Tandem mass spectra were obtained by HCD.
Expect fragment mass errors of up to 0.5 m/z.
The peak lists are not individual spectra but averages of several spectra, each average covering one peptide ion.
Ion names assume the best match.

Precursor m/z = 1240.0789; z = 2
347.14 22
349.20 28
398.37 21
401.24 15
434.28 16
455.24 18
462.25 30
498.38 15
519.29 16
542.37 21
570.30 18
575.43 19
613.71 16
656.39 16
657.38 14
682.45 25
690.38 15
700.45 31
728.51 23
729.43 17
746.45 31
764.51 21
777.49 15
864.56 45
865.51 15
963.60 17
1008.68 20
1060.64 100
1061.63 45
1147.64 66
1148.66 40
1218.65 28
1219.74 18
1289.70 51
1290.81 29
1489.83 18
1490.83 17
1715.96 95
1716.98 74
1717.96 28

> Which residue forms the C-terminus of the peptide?
Lysine, i.e. K.

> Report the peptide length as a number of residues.
Number of residues: 26.

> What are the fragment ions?
y5 (575.43); y6 +D (690.38); y7 +S (777.49); y8 +S (864.56); y9 +V (963.60); y10 +P (1060.64); y11 +S (1147.64); y12 +A (1218.65); y13 +A (1289.70); y15 +AE (1489.83); y17 +PE (1715.96); b4 (349.20); b6 +LG (519.29); b9 +SSA (764.51); b9-H2O (746.45); a5 (434.28); b5 or y4 (462.25); y8 iso1 (865.51); y10 iso1 (1061.63); y11 iso1 (1148.66); y12 iso1 (1219.74); y13 iso1 (1290.81); y15 iso1 (1490.83); y17 iso1 (1716.98)

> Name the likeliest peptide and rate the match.
SGGM(+15.99)LGSSAPEAEAASPVSSDIDSIK
Probability correct: 99%

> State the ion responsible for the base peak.
The signal at m/z 1060.64 corresponds to y10, namely the last 10 residues (PVSSDIDSIK), charge 1+.

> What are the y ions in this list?
y5, y6, y7, y8, y9, y10, y11, y12, y13, y15 and y17.

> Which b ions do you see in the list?
b4, b6 and b9.